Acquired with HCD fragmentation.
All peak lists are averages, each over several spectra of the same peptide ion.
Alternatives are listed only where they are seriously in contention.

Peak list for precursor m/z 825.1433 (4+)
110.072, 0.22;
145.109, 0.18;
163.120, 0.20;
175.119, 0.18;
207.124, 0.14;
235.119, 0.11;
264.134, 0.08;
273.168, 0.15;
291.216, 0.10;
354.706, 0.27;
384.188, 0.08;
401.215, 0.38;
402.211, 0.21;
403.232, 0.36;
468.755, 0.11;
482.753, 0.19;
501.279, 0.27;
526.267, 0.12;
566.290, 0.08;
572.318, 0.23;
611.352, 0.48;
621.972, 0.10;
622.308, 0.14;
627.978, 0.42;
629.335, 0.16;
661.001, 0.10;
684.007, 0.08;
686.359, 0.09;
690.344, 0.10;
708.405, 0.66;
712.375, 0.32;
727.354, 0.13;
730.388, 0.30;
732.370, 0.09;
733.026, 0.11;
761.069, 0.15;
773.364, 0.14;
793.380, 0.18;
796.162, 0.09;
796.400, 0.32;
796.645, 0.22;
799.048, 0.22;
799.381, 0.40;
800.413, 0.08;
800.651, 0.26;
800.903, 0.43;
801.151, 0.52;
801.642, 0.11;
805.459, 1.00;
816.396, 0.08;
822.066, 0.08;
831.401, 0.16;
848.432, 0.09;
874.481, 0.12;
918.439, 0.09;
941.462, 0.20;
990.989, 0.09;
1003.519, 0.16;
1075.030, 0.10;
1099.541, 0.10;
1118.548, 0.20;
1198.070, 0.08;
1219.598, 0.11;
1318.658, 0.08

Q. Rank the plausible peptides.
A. [+144.1021]-QEVAGTPHSGAEK[+144.1021]DADVSEES[+79.9663]PPPLPER - high

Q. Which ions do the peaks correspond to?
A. y1 175.119, y3 401.215, y5 611.352, y6 708.405, y6++ 354.706, y7 805.459, y7++ 403.232, b1 273.168, b2 402.211, b3 501.279, b4 572.318, b5 629.335, b6 730.388, b8++ 482.753, b9++ 526.267, b14++ 848.432, b16++ 941.462, b16+++ 627.978, b17++ 990.989, b17+++ 661.001, b19+++ 733.026, y8-H3PO4 874.481, y9-H3PO4 1003.519, y11-H3PO4 1219.598, y12-H3PO4 1318.658, y19-H3PO4++ 1075.030, y20-H3PO4++ 1118.548, b6-H2O 712.375, b21-H3PO4++ 1198.070, precursor-H3PO4++++ 800.651, int(PH-CO) 207.124, int(PH) 235.119, H immonium 110.072, intact tag 145.109, precursor-H3PO4++++ isotope 800.903, precursor-H3PO4++++ 2nd isotope 801.151

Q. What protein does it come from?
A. Tyrosine-protein phosphatase non-receptor type 12 (Ptpn12, P35831), residues 653 to 680.